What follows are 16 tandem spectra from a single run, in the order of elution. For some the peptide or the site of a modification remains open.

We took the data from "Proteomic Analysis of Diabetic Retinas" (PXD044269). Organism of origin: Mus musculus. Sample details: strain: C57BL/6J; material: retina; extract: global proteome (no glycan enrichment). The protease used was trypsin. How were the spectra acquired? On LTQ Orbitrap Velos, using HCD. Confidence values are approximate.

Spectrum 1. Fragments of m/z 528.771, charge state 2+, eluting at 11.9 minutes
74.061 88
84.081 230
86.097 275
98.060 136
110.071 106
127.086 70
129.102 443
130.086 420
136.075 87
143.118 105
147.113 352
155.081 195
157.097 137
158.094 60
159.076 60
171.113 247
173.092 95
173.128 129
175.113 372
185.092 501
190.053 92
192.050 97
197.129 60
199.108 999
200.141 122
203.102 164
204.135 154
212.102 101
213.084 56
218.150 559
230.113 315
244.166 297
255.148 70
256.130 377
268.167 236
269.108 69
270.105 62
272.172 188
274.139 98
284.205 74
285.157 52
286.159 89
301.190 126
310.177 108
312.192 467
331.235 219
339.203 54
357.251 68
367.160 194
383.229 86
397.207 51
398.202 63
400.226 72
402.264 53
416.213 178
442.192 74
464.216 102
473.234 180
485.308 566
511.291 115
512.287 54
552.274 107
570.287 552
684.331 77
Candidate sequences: {"TTAVNPGPDGK": "almost certain, 99%"}
Ions assigned: 147.113 y1, 204.135 y2, 416.213 y4, 473.234 y5, 570.287 y6, 684.331 y7, 203.102 b2, 274.139 b3, 129.102 y1-H2O, 130.086 y1-NH3, 398.202 y4-H2O, 552.274 y6-H2O, 185.092 b2-H2O, 256.130 b3-H2O, 74.061 a1, 285.157 internal-AVN, 367.160 internal-PGPD, 84.081 immonium K-NH3

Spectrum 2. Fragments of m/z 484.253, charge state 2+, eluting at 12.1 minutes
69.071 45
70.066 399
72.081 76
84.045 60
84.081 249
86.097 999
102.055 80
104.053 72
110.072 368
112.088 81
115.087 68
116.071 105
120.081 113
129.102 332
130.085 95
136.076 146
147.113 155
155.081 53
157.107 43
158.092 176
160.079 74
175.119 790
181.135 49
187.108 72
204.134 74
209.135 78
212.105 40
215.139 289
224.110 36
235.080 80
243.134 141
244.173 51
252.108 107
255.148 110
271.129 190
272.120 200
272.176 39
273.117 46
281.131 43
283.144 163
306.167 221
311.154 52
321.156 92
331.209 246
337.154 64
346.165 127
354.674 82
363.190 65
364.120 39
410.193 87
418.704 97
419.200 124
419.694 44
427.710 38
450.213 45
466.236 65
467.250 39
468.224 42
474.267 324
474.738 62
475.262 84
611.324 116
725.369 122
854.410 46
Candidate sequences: {"IENHE[Methyl]GVR": "highly likely, 90%"}
Protein: Pyruvate kinase PKM (Pkm, P52480)
Residues: 271-278
Protein's organism: Mus musculus
Ions assigned: 175.119 y1, 331.209 y3, 474.267 y4, 611.324 y5, 306.167 y5 2+, 725.369 y6, 363.190 y6 2+, 854.410 y7, 427.710 y7 2+, 243.134 b2, 157.107 y1-H2O, 158.092 y1-NH3, 354.674 y6-NH3 2+, 418.704 y7-H2O 2+, 419.200 y7-NH3 2+, 215.139 a2, 252.108 internal-NH, 72.081 immonium V, 84.045 immonium E-H2O, 86.097 immonium L/I, 102.055 immonium E, 110.072 immonium H, 112.088 immonium R-NH3

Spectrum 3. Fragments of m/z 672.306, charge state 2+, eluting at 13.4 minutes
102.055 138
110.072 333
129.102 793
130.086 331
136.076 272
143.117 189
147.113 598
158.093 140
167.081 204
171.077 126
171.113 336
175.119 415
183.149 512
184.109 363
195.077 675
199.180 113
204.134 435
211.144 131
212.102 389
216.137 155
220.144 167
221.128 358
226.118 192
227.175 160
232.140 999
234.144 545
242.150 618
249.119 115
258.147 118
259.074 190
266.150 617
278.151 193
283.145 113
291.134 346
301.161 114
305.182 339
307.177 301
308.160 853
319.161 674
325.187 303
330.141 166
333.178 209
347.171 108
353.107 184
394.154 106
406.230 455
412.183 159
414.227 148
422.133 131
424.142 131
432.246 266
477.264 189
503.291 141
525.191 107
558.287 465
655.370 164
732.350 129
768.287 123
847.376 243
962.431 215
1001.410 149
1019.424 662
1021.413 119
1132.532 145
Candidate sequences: {"NPLGDDD[Dehydrated]ASATASK": "about even, 60%", "NPLGDDDAS[Dehydrated]ATASK": "less likely, 25%"}
Localization is not certain.
Protein: Rhodopsin (Rho, P15409)
Residues: 326-339
Protein's organism: Mus musculus
Ions assigned (best match): 147.113 y1, 234.144 y2, 305.182 y3, 406.230 y4, 477.264 y5, 732.350 y8, 847.376 y9, 1019.424 y11, 212.102 b2, 325.187 b3, 129.102 y1-H2O, 130.086 y1-NH3, 216.137 y2-H2O, 1001.410 y11-H2O, 195.077 b2-NH3, 307.177 b3-H2O, 308.160 b3-NH3, 1021.413 b11-H2O, 184.109 a2

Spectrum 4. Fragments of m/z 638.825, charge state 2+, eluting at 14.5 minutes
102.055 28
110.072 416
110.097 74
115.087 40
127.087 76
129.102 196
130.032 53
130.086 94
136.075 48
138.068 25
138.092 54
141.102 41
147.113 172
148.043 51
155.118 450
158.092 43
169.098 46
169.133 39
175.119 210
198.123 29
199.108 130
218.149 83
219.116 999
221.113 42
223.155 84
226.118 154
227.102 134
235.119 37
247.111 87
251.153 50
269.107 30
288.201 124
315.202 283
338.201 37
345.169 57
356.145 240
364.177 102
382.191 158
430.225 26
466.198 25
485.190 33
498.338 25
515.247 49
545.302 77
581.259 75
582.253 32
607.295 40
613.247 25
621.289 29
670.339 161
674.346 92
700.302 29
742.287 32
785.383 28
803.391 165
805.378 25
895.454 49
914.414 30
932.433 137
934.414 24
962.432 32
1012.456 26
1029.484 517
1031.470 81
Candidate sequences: {"LMHPQPE[Methyl]DPAK": "highly likely, 85%"}
Protein: S-arrestin (Sag, P20443)
Residues: 356-366
Protein's organism: Mus musculus
Ions assigned: 147.113 y1, 218.149 y2, 315.202 y3, 430.225 y4, 670.339 y6, 895.454 y8, 382.191 b3, 607.295 b5, 962.432 b8, 129.102 y1-H2O, 130.086 y1-NH3, 364.177 b3-H2O, 356.145 internal-PE[Methyl]D, 581.259 internal-PQPE[Methyl]D, 110.072 immonium H

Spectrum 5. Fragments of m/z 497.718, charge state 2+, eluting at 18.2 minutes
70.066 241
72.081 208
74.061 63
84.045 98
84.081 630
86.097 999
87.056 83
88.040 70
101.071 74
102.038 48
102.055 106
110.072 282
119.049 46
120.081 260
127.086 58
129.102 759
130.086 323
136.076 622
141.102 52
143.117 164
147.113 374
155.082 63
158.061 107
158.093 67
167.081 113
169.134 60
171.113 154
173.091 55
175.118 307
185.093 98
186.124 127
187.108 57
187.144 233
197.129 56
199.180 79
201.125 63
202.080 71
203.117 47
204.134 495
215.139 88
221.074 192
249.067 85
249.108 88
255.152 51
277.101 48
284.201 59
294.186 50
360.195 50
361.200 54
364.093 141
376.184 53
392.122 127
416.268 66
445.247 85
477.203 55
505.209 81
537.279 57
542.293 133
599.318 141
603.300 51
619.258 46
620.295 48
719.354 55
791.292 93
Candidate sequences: {"M[Oxidation]FD[Dehydrated]LNGDGK": "more likely than not, 80%"}
Ions assigned: 147.113 y1, 204.134 y2, 376.184 y4, 603.300 y6, 392.122 b3, 505.209 b4, 619.258 b5, 791.292 b7, 129.102 y1-H2O, 130.086 y1-NH3, 186.124 y2-H2O, 187.108 y2-NH3, 277.101 b2-H2O, 84.081 immonium K-NH3, 86.097 immonium L/I, 87.056 immonium N, 88.040 immonium D, 120.081 immonium F

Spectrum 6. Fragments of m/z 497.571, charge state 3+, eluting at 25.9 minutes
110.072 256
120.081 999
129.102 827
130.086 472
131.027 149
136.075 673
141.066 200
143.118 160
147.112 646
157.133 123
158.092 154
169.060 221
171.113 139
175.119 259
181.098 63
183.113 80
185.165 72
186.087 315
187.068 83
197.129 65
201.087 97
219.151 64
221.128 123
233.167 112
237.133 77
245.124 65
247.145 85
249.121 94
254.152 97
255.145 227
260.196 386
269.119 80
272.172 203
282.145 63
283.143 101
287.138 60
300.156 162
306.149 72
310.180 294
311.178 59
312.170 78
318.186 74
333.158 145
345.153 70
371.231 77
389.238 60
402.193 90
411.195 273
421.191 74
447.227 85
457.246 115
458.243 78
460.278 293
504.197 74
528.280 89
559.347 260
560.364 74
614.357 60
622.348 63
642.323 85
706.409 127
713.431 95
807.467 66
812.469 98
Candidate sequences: {"M[Oxidation]YKEE[Dehydrated]GLNAFYK": "less likely, 20%", "M[Oxidation]YKE[Dehydrated]EGLNAFYK": "less likely, 20%"}
Localization is not certain.
Ions assigned (best match): 147.112 y1, 310.180 y2, 457.246 y3, 528.280 y4, 642.323 y5, 129.102 y1-H2O, 130.086 y1-NH3, 421.191 b3-H2O, 282.145 internal-E[Dehydrated]GL, 333.158 internal-NAF, 120.081 immonium F, 136.075 immonium Y

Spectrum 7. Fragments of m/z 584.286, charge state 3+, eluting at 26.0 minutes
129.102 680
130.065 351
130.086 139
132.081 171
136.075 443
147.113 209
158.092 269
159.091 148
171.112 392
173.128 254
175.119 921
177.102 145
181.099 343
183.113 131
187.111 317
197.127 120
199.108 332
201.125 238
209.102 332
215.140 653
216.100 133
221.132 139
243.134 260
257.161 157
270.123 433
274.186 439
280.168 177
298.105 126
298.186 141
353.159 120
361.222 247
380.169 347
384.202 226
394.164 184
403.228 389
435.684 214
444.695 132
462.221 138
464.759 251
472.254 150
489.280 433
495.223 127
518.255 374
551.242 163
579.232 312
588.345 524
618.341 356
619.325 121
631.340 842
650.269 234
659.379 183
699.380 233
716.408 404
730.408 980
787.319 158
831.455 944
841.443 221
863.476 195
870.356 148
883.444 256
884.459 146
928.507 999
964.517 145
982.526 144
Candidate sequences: {"E[Dehydrated]WGSHAHTFQVQSVR": "about even, 45%", "EWGS[Dehydrated]HAHTFQVQSVR": "less likely, 35%"}
Localization is not certain.
Ions assigned (best match): 175.119 y1, 274.186 y2, 361.222 y3, 489.280 y4, 588.345 y5, 716.408 y6, 863.476 y7, 964.517 y8, 579.232 b5, 650.269 b6, 787.319 b7, 394.164 b7 2+, 444.695 b8 2+, 158.092 y1-NH3, 257.161 y2-NH3, 472.254 y4-NH3, 699.380 y6-NH3, 870.356 b8-H2O, 435.684 b8-H2O 2+, 270.123 a2, 353.159 internal-GSHA, 159.091 immonium W

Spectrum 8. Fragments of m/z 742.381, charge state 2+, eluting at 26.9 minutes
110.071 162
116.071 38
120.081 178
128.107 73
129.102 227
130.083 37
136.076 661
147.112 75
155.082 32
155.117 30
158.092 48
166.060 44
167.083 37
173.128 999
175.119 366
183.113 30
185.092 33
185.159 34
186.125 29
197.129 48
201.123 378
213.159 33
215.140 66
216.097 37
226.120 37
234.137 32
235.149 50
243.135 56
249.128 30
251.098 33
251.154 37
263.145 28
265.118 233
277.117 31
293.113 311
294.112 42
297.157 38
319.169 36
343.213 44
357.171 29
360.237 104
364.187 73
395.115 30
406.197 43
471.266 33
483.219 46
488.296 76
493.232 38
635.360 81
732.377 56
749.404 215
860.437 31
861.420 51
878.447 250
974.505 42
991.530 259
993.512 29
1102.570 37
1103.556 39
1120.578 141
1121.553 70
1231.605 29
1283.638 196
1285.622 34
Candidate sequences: {"TVYELENFQGKR": "almost certain, 99%"}
Protein: Beta-crystallin B3 (Crybb3, Q9JJU9)
Residues: 27-38
Protein's organism: Mus musculus
Ions assigned: 175.119 y1, 360.237 y3, 488.296 y4, 635.360 y5, 749.404 y6, 878.447 y7, 991.530 y8, 1120.578 y9, 1283.638 y10, 201.123 b2, 364.187 b3, 493.232 b4, 158.092 y1-NH3, 343.213 y3-NH3, 471.266 y4-NH3, 732.377 y6-NH3, 860.437 y7-H2O, 861.420 y7-NH3, 974.505 y8-NH3, 1102.570 y9-H2O, 1103.556 y9-NH3, 183.113 b2-H2O, 173.128 a2, 186.125 internal-GK, 215.140 internal-EL-CO, 243.135 internal-EL, 265.118 internal-YE-CO, 293.113 internal-YE, 406.197 internal-YEL, 120.081 immonium F, 136.076 immonium Y

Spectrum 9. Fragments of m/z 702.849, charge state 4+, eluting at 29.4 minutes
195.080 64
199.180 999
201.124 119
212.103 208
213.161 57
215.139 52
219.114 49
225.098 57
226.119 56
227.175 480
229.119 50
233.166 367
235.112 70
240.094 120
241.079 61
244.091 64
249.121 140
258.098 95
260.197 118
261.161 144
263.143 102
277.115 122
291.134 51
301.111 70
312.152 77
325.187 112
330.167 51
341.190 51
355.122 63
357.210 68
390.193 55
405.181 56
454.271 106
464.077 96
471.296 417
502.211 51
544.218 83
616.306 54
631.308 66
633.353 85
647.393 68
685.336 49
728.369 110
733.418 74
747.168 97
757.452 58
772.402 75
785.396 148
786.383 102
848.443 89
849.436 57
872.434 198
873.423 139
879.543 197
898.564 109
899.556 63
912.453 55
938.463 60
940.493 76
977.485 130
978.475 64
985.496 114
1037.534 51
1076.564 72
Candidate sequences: {"IIIFE[Methyl]QENFQGHSHELSGPC[Carbamidomethyl]PNLK": "less likely, 10%", "IIIFEQENFQGHSHE[Methyl]LSGPC[Carbamidomethyl]PNLK": "less likely, 10%", "IIIFEQE[Methyl]NFQGHSHELSGPC[Carbamidomethyl]PNLK": "less likely, 10%"}
Localization is not certain.
Ions assigned (best match): 260.197 y2, 471.296 y4, 728.369 y6, 785.396 y7, 872.434 y8, 985.496 y9, 227.175 b2, 912.453 b15 2+, 357.210 y3-NH3, 454.271 y4-NH3, 199.180 a2, 325.187 internal-PNL, 330.167 internal-ELS

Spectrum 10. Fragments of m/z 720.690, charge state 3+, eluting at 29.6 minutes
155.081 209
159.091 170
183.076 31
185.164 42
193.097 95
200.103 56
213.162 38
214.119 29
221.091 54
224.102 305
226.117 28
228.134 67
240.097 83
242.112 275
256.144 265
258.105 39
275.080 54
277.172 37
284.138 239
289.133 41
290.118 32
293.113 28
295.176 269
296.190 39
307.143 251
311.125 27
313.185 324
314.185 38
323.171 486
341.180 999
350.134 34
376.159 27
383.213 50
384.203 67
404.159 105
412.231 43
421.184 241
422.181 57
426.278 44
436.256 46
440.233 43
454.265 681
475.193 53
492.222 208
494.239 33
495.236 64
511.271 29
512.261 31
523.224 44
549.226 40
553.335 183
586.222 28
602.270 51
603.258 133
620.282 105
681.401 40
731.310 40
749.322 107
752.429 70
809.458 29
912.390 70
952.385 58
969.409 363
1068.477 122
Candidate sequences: {"[Delta:H(2)C(2)]-AGSVLVQAGPWVGYEQANC[Carbamidomethyl]K": "highly likely, 90%"}
Protein: Beta-crystallin B2 (Crybb2, P62696)
Residues: 49-68
Protein's organism: Mus musculus
Ions assigned: 307.143 y2, 421.184 y3, 492.222 y4, 620.282 y5, 749.322 y6, 912.390 y7, 969.409 y8, 1068.477 y9, 155.081 b2, 242.112 b3, 341.180 b4, 454.265 b5, 553.335 b6, 681.401 b7, 752.429 b8, 809.458 b9, 289.133 y2-H2O, 290.118 y2-NH3, 404.159 y3-NH3, 475.193 y4-NH3, 603.258 y5-NH3, 731.310 y6-H2O, 952.385 y8-NH3, 224.102 b3-H2O, 323.171 b4-H2O, 436.256 b5-H2O, 214.119 a3, 313.185 a4, 185.164 internal-VL-CO, 193.097 internal-GY-CO, 200.103 internal-QA, 213.162 internal-VL, 221.091 internal-GY, 226.117 internal-AGP, 228.134 internal-VQ, 256.144 internal-PW-CO, 275.080 internal-NC[Carbamidomethyl], 284.138 internal-PW, 293.113 internal-YE, 350.134 internal-GYE, 159.091 immonium W

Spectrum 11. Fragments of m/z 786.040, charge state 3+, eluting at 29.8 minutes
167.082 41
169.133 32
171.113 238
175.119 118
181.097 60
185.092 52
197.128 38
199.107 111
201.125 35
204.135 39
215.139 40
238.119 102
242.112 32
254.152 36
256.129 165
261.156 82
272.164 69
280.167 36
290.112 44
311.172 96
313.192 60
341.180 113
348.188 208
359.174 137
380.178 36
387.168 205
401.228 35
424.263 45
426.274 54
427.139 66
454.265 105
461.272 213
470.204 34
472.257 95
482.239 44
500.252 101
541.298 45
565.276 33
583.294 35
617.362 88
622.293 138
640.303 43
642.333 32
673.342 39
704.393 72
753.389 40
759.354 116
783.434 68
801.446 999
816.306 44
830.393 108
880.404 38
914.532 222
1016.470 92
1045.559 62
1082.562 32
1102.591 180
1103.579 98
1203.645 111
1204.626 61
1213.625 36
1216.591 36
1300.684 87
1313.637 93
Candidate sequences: no reliable match

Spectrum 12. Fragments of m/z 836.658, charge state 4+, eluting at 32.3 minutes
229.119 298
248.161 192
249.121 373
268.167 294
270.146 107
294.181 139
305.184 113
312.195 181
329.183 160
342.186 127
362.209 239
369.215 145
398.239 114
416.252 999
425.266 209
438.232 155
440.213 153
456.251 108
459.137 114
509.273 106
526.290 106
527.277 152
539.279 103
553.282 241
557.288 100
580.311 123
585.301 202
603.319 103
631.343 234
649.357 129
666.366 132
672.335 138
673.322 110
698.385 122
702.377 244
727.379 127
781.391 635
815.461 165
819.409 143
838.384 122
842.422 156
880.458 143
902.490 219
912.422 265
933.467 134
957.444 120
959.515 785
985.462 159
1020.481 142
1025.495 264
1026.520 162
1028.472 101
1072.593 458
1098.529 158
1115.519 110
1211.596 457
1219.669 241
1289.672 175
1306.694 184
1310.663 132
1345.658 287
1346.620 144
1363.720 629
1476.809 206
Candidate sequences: none found

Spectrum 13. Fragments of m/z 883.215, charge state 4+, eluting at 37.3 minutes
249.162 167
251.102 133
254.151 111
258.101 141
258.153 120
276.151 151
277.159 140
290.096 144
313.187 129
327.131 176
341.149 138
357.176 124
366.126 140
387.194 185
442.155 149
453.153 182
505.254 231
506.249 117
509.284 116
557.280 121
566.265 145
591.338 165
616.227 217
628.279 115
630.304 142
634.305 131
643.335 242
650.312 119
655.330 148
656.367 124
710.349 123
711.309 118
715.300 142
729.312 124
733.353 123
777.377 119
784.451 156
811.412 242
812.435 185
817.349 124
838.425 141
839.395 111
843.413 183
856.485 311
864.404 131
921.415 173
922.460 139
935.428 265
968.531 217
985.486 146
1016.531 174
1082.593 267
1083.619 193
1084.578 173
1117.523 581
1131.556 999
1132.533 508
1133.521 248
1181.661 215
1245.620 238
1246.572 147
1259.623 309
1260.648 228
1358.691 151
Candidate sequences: {"IKVSVEQIANVVLYSSDYYVKPVASE[Methyl]ETQEK": "less likely, 20%", "IKVSVEQIANVVLYSSDYYVKPVASEE[Methyl]TQEK": "less likely, 15%"}
Localization is not certain.
Ions assigned (best match): 276.151 y2, 505.254 y4, 634.305 y5, 777.377 y6, 864.404 y7, 935.428 y8, 1131.556 y10, 566.265 y10 2+, 1259.623 y11, 1358.691 y12, 784.451 b7, 1082.593 b10, 1181.661 b11, 591.338 b11 2+, 387.194 y3-NH3, 557.280 y10-H2O 2+, 290.096 internal-SSD, 313.187 internal-QIA, 357.176 internal-VEQ, 366.126 internal-SDY, 442.155 internal-DYY

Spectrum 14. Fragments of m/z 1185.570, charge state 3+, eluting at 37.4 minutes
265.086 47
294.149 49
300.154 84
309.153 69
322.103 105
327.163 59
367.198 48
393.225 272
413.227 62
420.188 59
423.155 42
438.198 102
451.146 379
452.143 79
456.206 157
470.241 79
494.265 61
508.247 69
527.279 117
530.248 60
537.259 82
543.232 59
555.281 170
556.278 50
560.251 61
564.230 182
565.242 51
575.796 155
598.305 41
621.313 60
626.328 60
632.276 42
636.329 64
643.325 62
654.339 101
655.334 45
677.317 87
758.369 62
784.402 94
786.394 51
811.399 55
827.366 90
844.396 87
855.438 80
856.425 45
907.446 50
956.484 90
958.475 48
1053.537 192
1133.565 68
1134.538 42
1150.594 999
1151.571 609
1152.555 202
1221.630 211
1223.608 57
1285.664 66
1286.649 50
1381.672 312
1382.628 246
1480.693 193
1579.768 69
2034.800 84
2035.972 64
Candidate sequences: {"C[Trioxidation]LGELIC[Carbamidomethyl]TLNAANVPAGTEVVC[Carbamidomethyl]APPTAYIDFAR": "about even, 40%"}
Ions assigned: 393.225 y3, 508.247 y4, 784.402 y6, 855.438 y7, 956.484 y8, 1053.537 y9, 527.279 y9 2+, 1150.594 y10, 575.796 y10 2+, 1221.630 y11, 1381.672 y12, 1579.768 y14, 265.086 b2, 322.103 b3, 451.146 b4, 564.230 b5, 677.317 b6, 470.241 y8-NH3 2+, 1133.565 y10-NH3, 1151.571 y22-NH3 2+, 423.155 a4, 300.154 internal-LGE, 367.198 internal-APPT, 456.206 internal-PAGTE, 555.281 internal-PAGTEV

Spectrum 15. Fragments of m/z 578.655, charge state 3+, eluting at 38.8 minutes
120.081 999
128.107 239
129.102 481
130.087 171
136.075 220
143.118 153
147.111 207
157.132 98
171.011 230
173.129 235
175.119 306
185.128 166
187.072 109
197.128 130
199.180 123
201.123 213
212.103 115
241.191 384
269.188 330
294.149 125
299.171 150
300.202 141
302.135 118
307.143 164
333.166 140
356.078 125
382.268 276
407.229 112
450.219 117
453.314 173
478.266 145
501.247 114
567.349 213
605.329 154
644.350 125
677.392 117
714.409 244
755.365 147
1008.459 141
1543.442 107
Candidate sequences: {"[Acetyl]-ILLANFLAQTEALM[Oxidation]K": "highly likely, 90%"}
Ions assigned: 147.111 y1, 294.149 y2, 407.229 y3, 478.266 y4, 269.188 b2, 382.268 b3, 453.314 b4, 567.349 b5, 714.409 b6, 129.102 y1-H2O, 130.087 y1-NH3, 128.107 a1, 241.191 a2, 157.132 internal-LA-CO, 185.128 internal-LA, 299.171 internal-LAN, 302.135 internal-TEA, 120.081 immonium F

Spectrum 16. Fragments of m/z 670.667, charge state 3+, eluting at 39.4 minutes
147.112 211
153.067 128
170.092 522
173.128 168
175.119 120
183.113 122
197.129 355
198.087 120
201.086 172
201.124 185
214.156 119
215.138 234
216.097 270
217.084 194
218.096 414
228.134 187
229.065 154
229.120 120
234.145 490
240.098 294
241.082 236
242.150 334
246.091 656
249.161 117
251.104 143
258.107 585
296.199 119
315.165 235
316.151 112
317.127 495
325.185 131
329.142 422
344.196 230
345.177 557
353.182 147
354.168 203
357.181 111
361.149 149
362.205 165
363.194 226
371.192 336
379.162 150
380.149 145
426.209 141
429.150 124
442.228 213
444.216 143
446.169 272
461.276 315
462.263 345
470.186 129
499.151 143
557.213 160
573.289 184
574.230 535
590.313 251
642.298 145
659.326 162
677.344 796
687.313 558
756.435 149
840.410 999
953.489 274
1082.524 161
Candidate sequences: {"NMAEQIIQEIYSQ[Deamidated]VQSK": "more likely than not, 75%", "NMAEQIIQEIYSQVQ[Deamidated]SK": "less likely, 20%"}
Localization is not certain.
Protein: Transketolase (Tkt, P40142)
Residues: 265-281
Protein's organism: Mus musculus
Ions assigned (best match): 147.112 y1, 234.145 y2, 362.205 y3, 461.276 y4, 590.313 y5, 677.344 y6, 840.410 y7, 953.489 y8, 1082.524 y9, 246.091 b2, 317.127 b3, 446.169 b4, 574.230 b5, 687.313 b6, 344.196 y3-H2O, 345.177 y3-NH3, 573.289 y5-NH3, 659.326 y6-H2O, 229.065 b2-NH3, 429.150 b4-NH3, 218.096 a2, 198.087 internal-QS-H2O, 201.086 internal-AE, 201.124 internal-Q[Deamidated]V-CO, 214.156 internal-QI-CO, 216.097 internal-QS, 217.084 internal-SQ[Deamidated], 228.134 internal-VQ, 229.120 internal-Q[Deamidated]V, 240.098 internal-EQ-H2O, 242.150 internal-QI, 251.104 internal-YS, 258.107 internal-EQ, 315.165 internal-VQS, 316.151 internal-SQ[Deamidated]V, 329.142 internal-AEQ, 353.182 internal-EQI-H2O, 371.192 internal-EQI, 442.228 internal-AEQI